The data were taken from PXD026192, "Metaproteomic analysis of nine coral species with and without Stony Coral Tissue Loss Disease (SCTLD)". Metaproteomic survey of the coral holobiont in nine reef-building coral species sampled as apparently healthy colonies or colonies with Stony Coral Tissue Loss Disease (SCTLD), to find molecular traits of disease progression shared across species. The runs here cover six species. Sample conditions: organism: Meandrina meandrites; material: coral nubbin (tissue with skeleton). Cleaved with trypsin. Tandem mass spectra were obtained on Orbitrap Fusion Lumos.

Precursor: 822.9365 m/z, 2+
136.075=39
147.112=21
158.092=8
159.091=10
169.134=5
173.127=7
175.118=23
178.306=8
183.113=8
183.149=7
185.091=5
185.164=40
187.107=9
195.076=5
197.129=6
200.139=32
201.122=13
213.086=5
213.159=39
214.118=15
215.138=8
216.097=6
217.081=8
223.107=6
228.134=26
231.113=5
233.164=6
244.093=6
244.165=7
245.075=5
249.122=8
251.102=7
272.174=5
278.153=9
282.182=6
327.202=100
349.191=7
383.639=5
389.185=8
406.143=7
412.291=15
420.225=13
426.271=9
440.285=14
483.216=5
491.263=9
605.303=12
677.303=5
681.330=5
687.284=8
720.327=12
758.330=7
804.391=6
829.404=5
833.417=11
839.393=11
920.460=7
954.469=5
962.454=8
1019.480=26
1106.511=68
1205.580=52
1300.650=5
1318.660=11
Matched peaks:
147.112 → y1
278.153 → y2
349.191 → y3
420.225 → y4
491.263 → y5
605.303 → y6
720.327 → y7
833.417 → y8
962.454 → y9
1019.480 → y10
1106.511 → y11
1205.580 → y12
1318.660 → y13
213.159 → b2
327.202 → b3
440.285 → b4
1300.650 → y13-H2O
185.164 → a2
412.291 → a4
187.107 → internal VS
200.139 → internal NI-CO
214.118 → internal VN
228.134 → internal NI
426.271 → internal VNIV
Shortlist:
- IVNIVSGELN(deam)NAAAMK (95%)
PTMs: deamidation on N10 | Monoisotopic mass: 1643.8553 Da | Precursor mass error: +1.9 ppm | Share of listed intensity explained: 64% | Order not shown by the fragments: I1-V2